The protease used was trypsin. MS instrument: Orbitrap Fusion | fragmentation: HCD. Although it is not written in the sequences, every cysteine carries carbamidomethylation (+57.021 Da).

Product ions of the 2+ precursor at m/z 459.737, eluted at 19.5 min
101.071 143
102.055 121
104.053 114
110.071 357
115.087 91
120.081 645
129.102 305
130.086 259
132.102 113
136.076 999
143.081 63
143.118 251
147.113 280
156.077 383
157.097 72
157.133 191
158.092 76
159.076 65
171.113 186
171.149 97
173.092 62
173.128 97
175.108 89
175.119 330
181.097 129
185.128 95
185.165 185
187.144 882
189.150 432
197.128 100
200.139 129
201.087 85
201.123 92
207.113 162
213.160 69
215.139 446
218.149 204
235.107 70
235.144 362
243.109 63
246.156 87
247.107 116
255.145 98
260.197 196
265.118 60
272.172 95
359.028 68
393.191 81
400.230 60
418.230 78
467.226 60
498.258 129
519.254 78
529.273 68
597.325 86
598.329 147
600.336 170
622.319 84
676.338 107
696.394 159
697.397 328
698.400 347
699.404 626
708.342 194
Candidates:
- EIFEQPR, probability 99%
PTMs: none | Monoisotopic mass: 917.4607 Da | Intensity explained: 18% | Backbone bonds with an ion: 5 of 6 | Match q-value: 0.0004 | Precursor neutral mass: 917.459 Da
Ions assigned: 101.071 [imm. Q] | 102.055 [a1] | 120.081 [imm. F] | 158.092 [y1-NH3] | 175.119 [y1] | 215.139 [a2] | 255.145 [y2-NH3] | 272.172 [y2] | 400.230 [y3] | 529.273 [y4] | 676.338 [y5]